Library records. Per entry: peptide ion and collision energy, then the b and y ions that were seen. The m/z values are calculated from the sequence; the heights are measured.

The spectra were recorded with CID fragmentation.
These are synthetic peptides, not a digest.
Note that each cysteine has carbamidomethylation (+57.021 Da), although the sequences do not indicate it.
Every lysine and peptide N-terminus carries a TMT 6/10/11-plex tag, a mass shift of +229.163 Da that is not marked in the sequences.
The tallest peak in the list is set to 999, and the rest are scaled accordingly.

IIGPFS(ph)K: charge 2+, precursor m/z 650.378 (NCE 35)
343.254 549 b(1)
376.276 639 y(1)
456.338 529 b(2)
479.254 60 y(6)++
513.360 290 b(3)
543.274 90 y(2)
610.413 999 b(4)
690.343 70 y(3)
757.481 100 b(5)
787.395 140 y(4)
844.417 350 y(5)
924.479 40 b(6)
957.501 210 y(6)

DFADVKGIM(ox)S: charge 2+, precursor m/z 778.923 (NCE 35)
345.197 182 b(1)
563.303 91 b(3)
567.832 363 b(6)++
596.342 182 b(7)++
652.884 818 b(8)++
678.330 908 b(4)
726.402 999 b(9)++
879.517 363 y(6)

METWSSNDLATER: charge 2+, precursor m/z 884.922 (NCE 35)
361.211 90 b(1)
405.209 20 y(3)
476.246 50 y(4)
490.253 250 b(2)
589.330 969 y(5)
591.301 220 b(3)
704.357 60 y(6)
777.380 160 b(4)
818.400 50 y(7)
864.412 180 b(5)
905.432 100 y(8)
951.444 50 b(6)
992.464 270 y(9)
1065.487 80 b(7)
1178.544 200 y(10)
1180.514 999 b(8)
1279.591 290 y(11)
1293.598 110 b(9)
1364.635 110 b(10)
1408.634 150 y(12)
1465.683 30 b(11)
1594.726 130 b(12)

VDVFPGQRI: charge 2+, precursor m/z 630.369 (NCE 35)
288.203 20 y(2)
329.239 120 b(1)
359.206 30 y(6)++
408.740 20 y(7)++
416.262 20 y(3)
444.266 709 b(2)
466.253 10 y(8)++
473.283 40 y(4)
543.334 250 b(3)
564.822 999 b(8)++
570.336 170 y(5)
690.402 470 b(4)
717.404 110 y(6)
787.455 30 b(5)
816.473 599 y(7)
844.477 60 b(6)
931.500 200 y(8)
972.535 50 b(7)

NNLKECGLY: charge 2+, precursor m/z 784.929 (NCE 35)
344.213 60 b(1)
458.256 60 b(2)
464.803 80 b(4)++
512.217 10 y(4)
529.324 300 b(5)++
571.340 50 b(3)
609.339 250 b(6)++
637.850 609 b(7)++
694.392 999 b(8)++
928.598 60 b(4)
998.518 100 y(6)
1057.641 50 b(5)
1111.602 70 y(7)
1225.645 70 y(8)

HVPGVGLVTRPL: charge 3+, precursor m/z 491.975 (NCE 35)
229.155 80 y(2)
293.190 30 y(5)++
310.690 140 b(4)++
349.732 30 y(6)++
360.224 270 b(5)++
367.229 40 b(1)
378.242 30 y(7)++
385.256 100 y(3)
388.734 659 b(6)++
427.777 10 y(8)++
445.276 999 b(7)++
456.287 20 y(9)++
466.298 370 b(2)
504.814 310 y(10)++
545.335 110 b(9)++
554.348 20 y(11)++
585.372 589 y(5)
620.372 50 b(4)
623.385 410 b(10)++
671.911 10 b(11)++
698.456 100 y(6)
719.440 120 b(5)
755.477 330 y(7)
776.462 90 b(6)
854.546 10 y(8)
889.546 40 b(7)
911.567 10 y(9)

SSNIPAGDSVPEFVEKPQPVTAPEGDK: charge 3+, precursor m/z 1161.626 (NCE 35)
376.276 150 y(1)
404.234 30 b(2)
491.303 20 y(2)
518.277 220 b(3)
548.324 90 y(3)
571.816 10 y(9)++
631.361 420 b(4)
684.372 10 y(11)++
728.414 20 b(5)
774.419 320 y(5)
799.451 40 b(6)
845.457 100 y(6)
856.473 20 b(7)
863.001 190 y(12)++
927.522 80 y(13)++
946.504 180 y(7)
971.500 420 b(8)
977.057 50 y(14)++
1045.573 30 y(8)
1050.591 110 y(15)++
1058.532 959 b(9)
1107.096 30 b(17)++
1142.625 260 y(9)
1163.638 70 y(17)++
1171.126 110 b(18)++
1213.173 40 y(18)++
1254.653 20 b(11)
1256.689 579 y(19)++
1269.186 60 b(20)++
1314.202 40 y(20)++
1319.710 110 b(21)++
1342.713 40 y(21)++
1355.229 250 b(22)++
1367.737 589 y(11)
1378.231 40 y(22)++
1383.695 60 b(12)
1426.758 999 y(23)++
1468.276 120 b(24)++
1483.300 30 y(24)++
1496.787 10 b(25)++
1530.764 40 b(13)
1540.321 30 y(25)++
1554.301 519 b(26)++
1583.837 50 y(26)++
1629.832 70 b(14)
1724.995 60 y(12)
1758.875 110 b(15)
1854.037 30 y(13)
1953.106 20 y(14)